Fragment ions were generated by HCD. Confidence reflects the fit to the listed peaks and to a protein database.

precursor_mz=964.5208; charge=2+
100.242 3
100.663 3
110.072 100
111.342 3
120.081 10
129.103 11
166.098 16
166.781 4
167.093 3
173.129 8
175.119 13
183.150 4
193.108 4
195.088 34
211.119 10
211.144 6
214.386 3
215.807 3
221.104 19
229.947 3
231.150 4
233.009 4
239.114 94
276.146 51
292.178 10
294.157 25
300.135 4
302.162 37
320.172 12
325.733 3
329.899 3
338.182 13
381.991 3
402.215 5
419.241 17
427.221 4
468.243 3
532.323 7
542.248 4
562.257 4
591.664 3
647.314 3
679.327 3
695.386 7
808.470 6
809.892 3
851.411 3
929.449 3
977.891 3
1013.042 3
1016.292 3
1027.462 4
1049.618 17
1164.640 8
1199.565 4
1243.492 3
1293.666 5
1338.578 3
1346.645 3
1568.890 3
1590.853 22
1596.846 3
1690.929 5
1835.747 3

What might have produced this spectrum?
HTVPLSEDQLLYLPFR - 0.99

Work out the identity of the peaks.
110.07 imm(H)
239.11 b2
1590.85 y13
221.10 b2-H2O
1049.62 y8
419.24 y3
175.12 y1
338.18 b3
320.17 b3-H2O
211.12 a2
120.08 imm(F)
1164.64 y9
532.32 y4
695.39 y5
211.14 int(PL)
808.47 y6
402.22 y3-NH3
183.15 int(PL-CO)
427.22 int(PLSE)
542.25 int(PLSED)